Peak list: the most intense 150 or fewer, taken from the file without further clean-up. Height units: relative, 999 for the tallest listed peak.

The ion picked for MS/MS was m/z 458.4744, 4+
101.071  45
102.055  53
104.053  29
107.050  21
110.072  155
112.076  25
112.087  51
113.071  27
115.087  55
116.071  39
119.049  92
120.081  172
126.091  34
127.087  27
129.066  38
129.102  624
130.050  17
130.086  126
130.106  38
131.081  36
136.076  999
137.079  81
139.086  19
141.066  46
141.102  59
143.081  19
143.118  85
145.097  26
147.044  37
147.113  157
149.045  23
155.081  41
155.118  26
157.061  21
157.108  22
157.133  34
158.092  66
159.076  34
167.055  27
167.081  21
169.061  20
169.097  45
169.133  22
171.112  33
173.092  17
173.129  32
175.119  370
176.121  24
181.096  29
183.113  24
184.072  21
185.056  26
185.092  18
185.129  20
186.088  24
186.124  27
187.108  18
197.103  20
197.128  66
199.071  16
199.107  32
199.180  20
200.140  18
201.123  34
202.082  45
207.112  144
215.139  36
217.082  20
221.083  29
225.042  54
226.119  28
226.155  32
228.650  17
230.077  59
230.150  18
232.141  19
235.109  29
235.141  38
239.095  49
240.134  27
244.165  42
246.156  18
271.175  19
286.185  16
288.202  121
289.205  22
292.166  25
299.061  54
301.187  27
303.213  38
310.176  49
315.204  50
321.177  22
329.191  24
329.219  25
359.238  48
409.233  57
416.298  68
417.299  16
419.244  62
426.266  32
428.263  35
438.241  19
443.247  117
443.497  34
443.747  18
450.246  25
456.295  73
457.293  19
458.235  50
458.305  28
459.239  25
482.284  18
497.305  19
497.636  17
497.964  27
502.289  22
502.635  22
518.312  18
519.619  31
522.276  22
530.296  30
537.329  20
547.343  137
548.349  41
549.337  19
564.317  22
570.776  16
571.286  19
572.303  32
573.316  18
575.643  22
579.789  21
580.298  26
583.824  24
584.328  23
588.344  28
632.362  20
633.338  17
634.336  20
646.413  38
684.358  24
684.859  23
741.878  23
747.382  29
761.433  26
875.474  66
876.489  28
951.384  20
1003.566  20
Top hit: YANN(deam)SNYKNDVMIRK
Est. probability: 0.70
Competing matches: YAN(deam)NSNYKNDVMIRK - 0.25
The peaks do not settle the modification site.
Precursor neutral mass: 1829.868 Da
Annotation for the first candidate:
104.053: M immonium
112.087: R-NH3 immonium
129.102: y1-H2O
130.086: y1-NH3
130.106: y1-H2O isotope
136.076: Y immonium
137.079: Y immonium isotope
147.113: y1
200.140: y3-NH3²⁺
207.112: a2
235.109: b2
286.185: y2-NH3
303.213: y2
416.298: y3
417.299: y3 isotope
438.241: y7²⁺
502.289: y8²⁺
547.343: y4
548.349: y4 isotope
583.824: y9²⁺
584.328: y9²⁺ isotope
646.413: y5
684.358: y11²⁺
684.859: y11²⁺ isotope
741.878: y12²⁺
761.433: y6
875.474: y7
1003.566: y8

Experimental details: The origin of the sample is Homo sapiens. Conditions of this sample: material: peripheral blood mononuclear cells; treatment: inflammatory stimulation plus dexamethasone; extract: nuclear proteins; method: Q Exactive LC-MS/MS. Proteolytic enzyme: trypsin. Fragmentation | HCD.